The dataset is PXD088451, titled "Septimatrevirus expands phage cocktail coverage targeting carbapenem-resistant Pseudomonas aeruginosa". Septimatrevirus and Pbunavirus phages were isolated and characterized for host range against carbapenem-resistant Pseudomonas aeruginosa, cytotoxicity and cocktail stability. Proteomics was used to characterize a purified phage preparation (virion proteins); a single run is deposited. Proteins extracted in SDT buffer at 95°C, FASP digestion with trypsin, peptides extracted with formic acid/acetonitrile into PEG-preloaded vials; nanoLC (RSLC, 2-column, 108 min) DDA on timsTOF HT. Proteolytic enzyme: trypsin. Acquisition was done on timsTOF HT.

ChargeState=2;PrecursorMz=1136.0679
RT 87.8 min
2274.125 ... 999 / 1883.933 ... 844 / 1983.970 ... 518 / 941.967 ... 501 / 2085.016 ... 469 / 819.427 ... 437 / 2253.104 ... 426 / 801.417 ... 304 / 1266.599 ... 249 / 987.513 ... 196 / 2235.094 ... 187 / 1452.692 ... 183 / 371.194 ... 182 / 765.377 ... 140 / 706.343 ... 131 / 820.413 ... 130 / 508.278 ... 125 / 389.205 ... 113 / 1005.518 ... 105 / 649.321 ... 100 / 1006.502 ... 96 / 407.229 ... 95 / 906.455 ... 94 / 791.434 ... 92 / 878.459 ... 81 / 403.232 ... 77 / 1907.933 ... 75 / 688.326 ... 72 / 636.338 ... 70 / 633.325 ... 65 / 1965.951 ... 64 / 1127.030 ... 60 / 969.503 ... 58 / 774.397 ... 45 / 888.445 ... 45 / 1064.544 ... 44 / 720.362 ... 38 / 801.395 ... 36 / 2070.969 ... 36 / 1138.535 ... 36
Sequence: SVTTPYGISVSDWIEQTYPK
P(correct): 99%
Competing matches: nothing close
Elemental formula: C104H155N23O34
Precursor mass error: +4.7 ppm
Explained intensity: 58%
Bonds covered: 14 of 19
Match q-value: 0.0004
Observed mass: 2270.121 Da
Peptide ends: one end was not made by the enzyme
What each peak is: 371.194 (b4-H2O), 389.205 (b4), 407.229 (y3), 508.278 (y4), 636.338 (y5), 649.321 (b6), 688.326 (b7-H2O), 706.343 (b7), 765.377 (y6), 774.397 (y13-H2O++), 791.434 (a8), 801.417 (b8-H2O), 819.427 (b8), 878.459 (y7), 888.445 (b9-H2O), 906.455 (b9), 941.967 (y16++), 987.513 (b10-H2O), 1005.518 (b10), 1064.544 (y8), 1266.599 (y10), 1452.692 (y12), 1965.951 (y17-H2O), 1983.970 (y17), 2085.016 (y18)